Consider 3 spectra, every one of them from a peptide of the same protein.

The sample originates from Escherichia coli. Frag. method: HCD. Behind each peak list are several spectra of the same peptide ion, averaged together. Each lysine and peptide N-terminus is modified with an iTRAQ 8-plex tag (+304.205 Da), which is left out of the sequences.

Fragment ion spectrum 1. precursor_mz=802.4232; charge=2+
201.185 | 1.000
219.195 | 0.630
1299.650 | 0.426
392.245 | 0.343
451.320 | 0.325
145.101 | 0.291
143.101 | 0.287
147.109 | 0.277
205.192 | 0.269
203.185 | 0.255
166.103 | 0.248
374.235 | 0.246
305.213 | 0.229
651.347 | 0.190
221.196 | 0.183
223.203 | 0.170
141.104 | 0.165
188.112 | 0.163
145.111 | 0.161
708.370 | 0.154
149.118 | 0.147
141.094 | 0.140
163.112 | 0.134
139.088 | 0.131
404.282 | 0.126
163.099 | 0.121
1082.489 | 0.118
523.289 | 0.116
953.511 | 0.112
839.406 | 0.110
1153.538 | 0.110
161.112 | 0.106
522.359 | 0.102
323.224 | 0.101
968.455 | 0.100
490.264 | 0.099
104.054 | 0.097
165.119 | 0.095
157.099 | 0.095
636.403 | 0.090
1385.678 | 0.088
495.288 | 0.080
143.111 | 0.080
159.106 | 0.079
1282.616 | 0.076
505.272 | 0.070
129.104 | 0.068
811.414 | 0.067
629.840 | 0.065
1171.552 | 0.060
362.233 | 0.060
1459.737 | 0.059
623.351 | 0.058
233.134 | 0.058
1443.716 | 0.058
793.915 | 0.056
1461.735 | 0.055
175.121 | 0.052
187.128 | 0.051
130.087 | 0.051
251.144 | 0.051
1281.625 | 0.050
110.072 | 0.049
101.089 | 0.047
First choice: SMQGMENAK (prob. 99%)
Matched peaks: y1 451.320 | y2 522.359 | y3 636.403 | y6 953.511 | b1 392.245 | b2 523.289 | b3 651.347 | b4 708.370 | b5 839.406 | b6 968.455 | b7 1082.489 | b8 1153.538 | a2 495.288 | a3 623.351 | a5 811.414 | p-NH3++ 793.915 | immonium M 104.054 | whole tag 305.213

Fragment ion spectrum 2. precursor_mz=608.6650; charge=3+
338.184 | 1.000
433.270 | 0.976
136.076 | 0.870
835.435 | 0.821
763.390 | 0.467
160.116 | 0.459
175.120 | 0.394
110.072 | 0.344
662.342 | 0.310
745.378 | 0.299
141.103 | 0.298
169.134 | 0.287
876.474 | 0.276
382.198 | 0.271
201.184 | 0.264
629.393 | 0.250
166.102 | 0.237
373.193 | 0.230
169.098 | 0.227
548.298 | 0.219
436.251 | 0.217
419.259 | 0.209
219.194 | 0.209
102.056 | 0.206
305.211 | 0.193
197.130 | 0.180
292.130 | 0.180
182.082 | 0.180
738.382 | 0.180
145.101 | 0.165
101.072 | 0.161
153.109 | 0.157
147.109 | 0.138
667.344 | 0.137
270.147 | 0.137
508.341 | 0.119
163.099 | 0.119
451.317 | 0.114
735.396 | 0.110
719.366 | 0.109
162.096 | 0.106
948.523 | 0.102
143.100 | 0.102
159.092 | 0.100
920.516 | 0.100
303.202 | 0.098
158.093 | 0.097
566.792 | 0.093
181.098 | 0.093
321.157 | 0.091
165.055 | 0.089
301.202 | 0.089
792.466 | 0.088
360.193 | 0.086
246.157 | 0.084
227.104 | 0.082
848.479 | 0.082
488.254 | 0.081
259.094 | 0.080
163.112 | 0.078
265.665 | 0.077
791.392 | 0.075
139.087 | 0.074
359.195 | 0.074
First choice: NENTLLPATLDYR (prob. 99%)
Matched peaks: y1 175.120 | y2 338.184 | y5 667.344 | y6 738.382 | y7 835.435 | y8 948.523 | b1 419.259 | b2 548.298 | b3 662.342 | b4 763.390 | b5 876.474 | y1-NH3 158.093 | y2-NH3 321.157 | b4-H2O 745.378 | a4 735.396 | a5 848.479 | int. PA-CO 141.103 | int. PA 169.098 | int. PAT 270.147 | immonium E 102.056 | immonium Y 136.076 | whole tag 305.211

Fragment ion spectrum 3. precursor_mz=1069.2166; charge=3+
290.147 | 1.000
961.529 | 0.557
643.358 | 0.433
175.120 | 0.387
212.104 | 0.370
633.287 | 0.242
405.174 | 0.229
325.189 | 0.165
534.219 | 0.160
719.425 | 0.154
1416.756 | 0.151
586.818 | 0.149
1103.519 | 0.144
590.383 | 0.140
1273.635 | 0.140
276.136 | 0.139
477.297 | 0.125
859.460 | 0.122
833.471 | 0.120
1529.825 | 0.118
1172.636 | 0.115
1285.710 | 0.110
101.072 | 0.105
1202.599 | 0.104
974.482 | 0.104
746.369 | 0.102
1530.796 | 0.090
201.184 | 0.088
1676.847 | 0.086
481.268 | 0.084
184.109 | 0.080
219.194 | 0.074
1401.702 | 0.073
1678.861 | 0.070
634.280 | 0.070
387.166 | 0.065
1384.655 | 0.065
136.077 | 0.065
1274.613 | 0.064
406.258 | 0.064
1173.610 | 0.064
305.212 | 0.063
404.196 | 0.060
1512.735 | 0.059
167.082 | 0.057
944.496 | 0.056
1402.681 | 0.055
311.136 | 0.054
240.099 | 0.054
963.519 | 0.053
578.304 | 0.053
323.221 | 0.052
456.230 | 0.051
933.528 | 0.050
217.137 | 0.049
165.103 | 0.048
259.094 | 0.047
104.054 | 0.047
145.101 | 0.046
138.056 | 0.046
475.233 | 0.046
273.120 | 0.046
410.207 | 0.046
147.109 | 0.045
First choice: TALENQPNLMIFQQAVEDLIVEN(+0.98)DR (prob. 99%)
Matched peaks: y1 175.120 | y2 290.147 | y3 405.174 | y4 534.219 | y5 633.287 | y6 746.369 | y7 859.460 | y8 974.482 | y9 1103.519 | y10 1202.599 | y11 1273.635 | y12 1401.702 | b1 406.258 | b2 477.297 | b3 590.383 | b4 719.425 | b5 833.471 | b6 961.529 | b8 1172.636 | b9 1285.710 | b10 1416.756 | b11 1529.825 | y2-NH3 273.120 | y3-H2O 387.166 | y4-NH3++ 259.094 | y12-NH3 1384.655 | y13-NH3 1512.735 | b6-NH3 944.496 | a6 933.528 | int. PN-CO 184.109 | int. PN 212.104 | int. FQ 276.136 | int. PNL 325.189 | int. FQQ 404.196 | int. PNLM 456.230 | int. FQQA 475.233 | immonium Q 101.072 | immonium M 104.054 | whole tag 305.212 | y5 isotope 634.280

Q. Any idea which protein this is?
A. tRNA uridine 5-carboxymethylaminomethyl modification enzyme MnmG (mnmG, P0A6U3).

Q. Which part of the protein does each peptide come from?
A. TALENQPNLMIFQQAVEDLIVENDR (110-134), SMQGMENAK (327-335), NENTLLPATLDYR (565-577).

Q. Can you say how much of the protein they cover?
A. Together they cover 47 out of 629 residues (7%).